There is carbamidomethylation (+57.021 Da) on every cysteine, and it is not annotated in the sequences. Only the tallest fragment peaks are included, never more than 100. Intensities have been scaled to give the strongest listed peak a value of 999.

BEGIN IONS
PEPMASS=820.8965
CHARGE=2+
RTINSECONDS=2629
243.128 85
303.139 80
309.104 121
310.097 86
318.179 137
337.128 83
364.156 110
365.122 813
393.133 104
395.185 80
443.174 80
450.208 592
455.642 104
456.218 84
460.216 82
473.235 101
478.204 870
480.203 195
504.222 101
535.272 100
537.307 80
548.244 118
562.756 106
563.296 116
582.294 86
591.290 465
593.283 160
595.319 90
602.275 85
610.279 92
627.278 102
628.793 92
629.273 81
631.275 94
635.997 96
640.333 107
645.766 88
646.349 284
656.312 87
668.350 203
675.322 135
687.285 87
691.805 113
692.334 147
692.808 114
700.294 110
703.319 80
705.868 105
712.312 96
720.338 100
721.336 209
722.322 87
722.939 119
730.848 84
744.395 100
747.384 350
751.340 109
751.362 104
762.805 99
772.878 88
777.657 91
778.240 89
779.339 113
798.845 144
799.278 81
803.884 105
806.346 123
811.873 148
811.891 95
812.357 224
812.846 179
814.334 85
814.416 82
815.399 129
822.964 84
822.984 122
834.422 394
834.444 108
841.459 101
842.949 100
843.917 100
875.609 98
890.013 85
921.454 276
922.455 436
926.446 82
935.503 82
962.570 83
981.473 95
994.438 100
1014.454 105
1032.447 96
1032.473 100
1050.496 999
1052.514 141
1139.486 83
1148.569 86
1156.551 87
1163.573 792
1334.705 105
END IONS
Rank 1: CFGLIESSTLEQTR, probability 90%
Modifications: only the fixed ones
Chemical formula: C69H113N19O25S
Precursor mass error: -5.6 ppm
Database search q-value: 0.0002
Assignments: 318.18 internal FGL; 337.13 a3; 365.12 b3; 478.20 b4; 563.30 a5; 582.29 y10(2+); 591.29 b5; 646.35 y5; 692.33 a6; 720.34 b6; 747.38 y6; 811.89 p-18(2+); 834.42 y7; 921.45 y8; 1032.47 y9-18; 1050.50 y9; 1163.57 y10

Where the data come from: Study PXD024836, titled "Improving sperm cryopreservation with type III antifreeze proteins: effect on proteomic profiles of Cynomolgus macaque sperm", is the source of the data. Sample details: organism: Macaca fascicularis; material: sperm. Digestion was done with trypsin. The mass spectrometer was timsTOF Pro.